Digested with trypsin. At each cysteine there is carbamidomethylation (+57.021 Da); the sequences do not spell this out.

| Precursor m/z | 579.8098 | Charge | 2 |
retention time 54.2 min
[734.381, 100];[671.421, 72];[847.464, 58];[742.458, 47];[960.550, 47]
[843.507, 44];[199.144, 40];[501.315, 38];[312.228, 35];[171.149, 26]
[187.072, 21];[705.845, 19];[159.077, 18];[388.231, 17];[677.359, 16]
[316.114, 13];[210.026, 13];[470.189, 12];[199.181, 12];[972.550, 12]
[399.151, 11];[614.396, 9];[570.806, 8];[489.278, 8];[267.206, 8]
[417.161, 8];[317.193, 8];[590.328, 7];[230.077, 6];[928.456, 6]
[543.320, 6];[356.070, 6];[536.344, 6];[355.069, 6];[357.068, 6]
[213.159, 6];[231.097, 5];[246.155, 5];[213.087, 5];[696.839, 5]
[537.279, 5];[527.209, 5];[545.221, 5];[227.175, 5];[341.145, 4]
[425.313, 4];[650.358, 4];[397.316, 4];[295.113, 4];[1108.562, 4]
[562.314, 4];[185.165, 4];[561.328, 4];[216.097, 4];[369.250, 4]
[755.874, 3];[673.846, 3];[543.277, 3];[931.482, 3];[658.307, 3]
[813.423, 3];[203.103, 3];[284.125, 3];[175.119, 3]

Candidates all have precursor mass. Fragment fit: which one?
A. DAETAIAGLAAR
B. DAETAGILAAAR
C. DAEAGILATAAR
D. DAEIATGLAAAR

B, i.e. DAETAGILAAAR.

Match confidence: 99%
Identified fragments:
- y1, 175.119
- y2, 246.155
- y3, 317.193
- y4, 388.231
- y5, 501.315
- y6, 614.396
- y7, 671.421
- y8, 742.458
- y9, 843.507
- y10, 972.550
- b2, 187.072
- b3, 316.114
- b4, 417.161
- b6, 545.221
- b7, 658.307
- b4-H2O, 399.151
- b5-H2O, 470.189
- b6-H2O, 527.209
- a2, 159.077
- prec-H2O++, 570.806
- internal IL-CO, 199.181
- internal ET-CO, 203.103
- internal ET-H2O, 213.087
- internal IL, 227.175
- internal ET, 231.097
- internal ILAA, 369.250
Apparently also in the isolation window: VVILGSTGSIGR/2 at m/z 579.85, with b2 199.144, b3 312.228, b4 425.313, y5 489.278, y6 590.328, y7 677.359, y8 734.381, y9 847.464, y10 960.550